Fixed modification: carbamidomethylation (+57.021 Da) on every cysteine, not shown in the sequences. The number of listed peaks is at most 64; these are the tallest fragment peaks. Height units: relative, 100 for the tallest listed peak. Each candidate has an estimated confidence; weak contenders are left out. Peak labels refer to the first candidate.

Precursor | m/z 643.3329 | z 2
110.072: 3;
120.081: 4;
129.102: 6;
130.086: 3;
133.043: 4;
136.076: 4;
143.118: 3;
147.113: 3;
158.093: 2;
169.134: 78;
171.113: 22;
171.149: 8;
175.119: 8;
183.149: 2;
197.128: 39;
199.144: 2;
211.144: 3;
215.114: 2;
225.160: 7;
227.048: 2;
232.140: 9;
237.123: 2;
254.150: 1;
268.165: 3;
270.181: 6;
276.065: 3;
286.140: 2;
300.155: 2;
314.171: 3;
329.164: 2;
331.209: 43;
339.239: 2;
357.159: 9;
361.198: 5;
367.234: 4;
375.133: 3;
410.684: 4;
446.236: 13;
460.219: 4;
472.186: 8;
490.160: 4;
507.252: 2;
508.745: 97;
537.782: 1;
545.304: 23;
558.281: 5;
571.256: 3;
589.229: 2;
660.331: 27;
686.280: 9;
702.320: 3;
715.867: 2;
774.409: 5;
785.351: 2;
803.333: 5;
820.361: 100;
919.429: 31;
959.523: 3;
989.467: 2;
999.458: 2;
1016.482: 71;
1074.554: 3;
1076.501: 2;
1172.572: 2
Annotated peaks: 175.119 = y1 +R; 232.140 = y2 +G; 331.209 = y3 +V; 446.236 = y4 +D; 545.304 = y5 +V; 660.331 = y6 +D; 820.361 = y7 +C; 410.684 = y7++; 919.429 = y8 +V; 460.219 = y8++; 1016.482 = y9 +P; 508.745 = y9++; 558.281 = y10++ +V; 1172.572 = y11 +G; 171.113 = b2 +LG; 270.181 = b3 +V; 367.234 = b4 +P; 158.093 = y1-NH3; 215.114 = y2-NH3; 803.333 = y7-NH3; 999.458 = y9-NH3; 143.118 = a2; 339.239 = a4; 169.134 = VP-CO internal; 197.128 = VP internal; 254.150 = GVP internal; 276.065 = CD internal; 314.171 = VDV internal; 357.159 = PVC internal; 375.133 = VCD internal; 472.186 = PVCD internal; 490.160 = CDVD internal; 571.256 = PVCDV internal; 686.280 = PVCDVD internal; 133.043 = immonium C(cam)
Assignment: LGVPVCDVDVGR, 0.99
Modified residues: only the fixed ones
Chemical formula: C54H92N16O18S
Calculated monoisotopic mass: 1284.6496 Da
Precursor mass error: +1.3 ppm
Explained intensity: 88%
Bonds covered: 11 of 11
Protein: DEP domain-containing protein (zgc:152951, A0A8C4DD34)
Protein positions: 33-44
Organism: Dicentrarchus labrax
Observed mass: 1284.651 Da
Residues the ladder does not order: none

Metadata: Taxon: Dicentrarchus labrax. Conditions of this sample: material: liver; time: 85 days of feeding. Digestion: trypsin. Source instrument: Q Exactive.